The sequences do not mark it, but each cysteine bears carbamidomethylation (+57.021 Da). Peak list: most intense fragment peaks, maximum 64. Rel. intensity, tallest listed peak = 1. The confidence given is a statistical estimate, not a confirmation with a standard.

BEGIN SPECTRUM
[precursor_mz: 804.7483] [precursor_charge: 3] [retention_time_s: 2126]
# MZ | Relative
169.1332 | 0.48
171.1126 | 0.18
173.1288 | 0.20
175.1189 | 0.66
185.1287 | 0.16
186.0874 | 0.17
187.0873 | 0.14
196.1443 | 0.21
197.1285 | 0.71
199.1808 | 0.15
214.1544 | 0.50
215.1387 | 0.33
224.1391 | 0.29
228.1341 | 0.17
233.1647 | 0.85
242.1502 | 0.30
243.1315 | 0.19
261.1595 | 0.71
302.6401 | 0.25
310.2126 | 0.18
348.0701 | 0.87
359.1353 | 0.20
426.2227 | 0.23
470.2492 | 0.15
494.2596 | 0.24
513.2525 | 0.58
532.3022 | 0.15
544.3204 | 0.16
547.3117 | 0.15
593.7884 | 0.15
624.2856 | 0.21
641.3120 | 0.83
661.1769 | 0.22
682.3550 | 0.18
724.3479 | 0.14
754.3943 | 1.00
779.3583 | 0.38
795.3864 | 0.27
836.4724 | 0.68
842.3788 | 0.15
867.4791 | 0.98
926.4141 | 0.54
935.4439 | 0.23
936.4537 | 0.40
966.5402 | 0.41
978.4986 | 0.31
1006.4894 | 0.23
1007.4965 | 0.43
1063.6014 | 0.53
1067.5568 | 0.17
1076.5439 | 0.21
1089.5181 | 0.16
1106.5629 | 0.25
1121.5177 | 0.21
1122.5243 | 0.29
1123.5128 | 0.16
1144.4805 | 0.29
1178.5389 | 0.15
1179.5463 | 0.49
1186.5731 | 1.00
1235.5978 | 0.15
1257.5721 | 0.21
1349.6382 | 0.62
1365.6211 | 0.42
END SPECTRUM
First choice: FLEDERPIADYPVLLQSGGHR
Conf.: very high, 99%
Monoisotopic mass: 2411.2234 Da; Error: -0.1 ppm; Share of listed intensity explained: 53%; Bonds covered: 10 of 20; Species: Echinococcus multilocularis; Measured neutral mass: 2411.223 Da
Labelled peaks:
m/z 169.1332: PV-28 internal
m/z 175.1189: y(1)
m/z 185.1287: IA internal
m/z 197.1285: PV internal
m/z 214.1544: LQ-28 internal
m/z 215.1387: LE-28 internal
m/z 233.1647: a(2)
m/z 242.1502: LQ internal
m/z 243.1315: LE internal
m/z 261.1595: b(2)
m/z 310.2126: PVL internal
m/z 426.2227: y(4)
m/z 513.2525: y(5)
m/z 532.3022: y(10)(2+)
m/z 593.7884: b(10)(2+)
m/z 624.2856: y(6)-17
m/z 641.3120: y(6)
m/z 754.3943: y(7)
m/z 867.4791: y(8)
m/z 966.5402: y(9)
m/z 1063.6014: y(10)
m/z 1076.5439: y(19)(2+)
m/z 1186.5731: b(10)
m/z 1349.6382: b(11)

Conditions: Sample source (organism): Echinococcus multilocularis. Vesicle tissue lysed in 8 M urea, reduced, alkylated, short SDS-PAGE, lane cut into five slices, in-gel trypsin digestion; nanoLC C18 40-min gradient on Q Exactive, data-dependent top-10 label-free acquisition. Conditions of this sample: material: metacestode vesicle tissue; method: nanoLC C18, Q Exactive, data-dependent label-free. Digestion was done with trypsin. Peptides were fragmented with HCD.